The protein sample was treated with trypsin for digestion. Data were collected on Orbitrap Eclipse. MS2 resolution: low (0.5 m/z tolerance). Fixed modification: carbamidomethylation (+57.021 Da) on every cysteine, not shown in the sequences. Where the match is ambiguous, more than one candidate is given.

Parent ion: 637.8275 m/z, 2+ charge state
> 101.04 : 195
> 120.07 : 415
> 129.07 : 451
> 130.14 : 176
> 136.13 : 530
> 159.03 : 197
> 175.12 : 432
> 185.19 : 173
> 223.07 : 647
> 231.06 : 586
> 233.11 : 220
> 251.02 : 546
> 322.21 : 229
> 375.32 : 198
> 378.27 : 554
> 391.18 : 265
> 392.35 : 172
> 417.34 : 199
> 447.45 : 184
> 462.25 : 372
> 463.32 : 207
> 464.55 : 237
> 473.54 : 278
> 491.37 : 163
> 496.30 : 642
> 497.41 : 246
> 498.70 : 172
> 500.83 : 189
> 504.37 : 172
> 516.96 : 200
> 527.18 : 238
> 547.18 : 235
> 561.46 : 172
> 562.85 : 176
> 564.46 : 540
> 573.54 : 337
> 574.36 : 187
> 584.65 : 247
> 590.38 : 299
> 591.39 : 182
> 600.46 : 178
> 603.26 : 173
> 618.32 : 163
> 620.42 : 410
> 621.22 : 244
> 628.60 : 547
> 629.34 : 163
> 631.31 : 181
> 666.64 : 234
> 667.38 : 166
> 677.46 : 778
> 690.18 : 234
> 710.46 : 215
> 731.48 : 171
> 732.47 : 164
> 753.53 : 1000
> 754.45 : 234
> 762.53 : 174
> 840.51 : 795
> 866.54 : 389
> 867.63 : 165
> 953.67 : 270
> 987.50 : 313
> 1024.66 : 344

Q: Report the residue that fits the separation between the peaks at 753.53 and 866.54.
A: The gap comes to 113.01. The residue that fits is leucine or isoleucine (L/I), residue mass 113.08.

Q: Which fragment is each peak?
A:
- Imm-Y, 136.13
- y1, 175.12
- a2, 223.07
- b2-H2O, 233.11
- b2, 251.02
- b3, 322.21
- b4-H2O, 391.18
- y4, 496.30
- y4 isotope, 497.41
- b5-H2O, 504.37
- parent-H2O^2, 628.60
- y6 or b7, 666.64
- y7, 753.53
- y7 isotope, 754.45
- y8, 866.54
- y8 isotope, 867.63
- y9, 953.67
- y10, 1024.66

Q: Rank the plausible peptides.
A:
1) SYASISGIPSHR, 99%

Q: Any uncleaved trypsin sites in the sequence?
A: No.

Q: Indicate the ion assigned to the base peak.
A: That peak, m/z 753.53, is y7: the last 7 residues (SGIPSHR), charge 1+.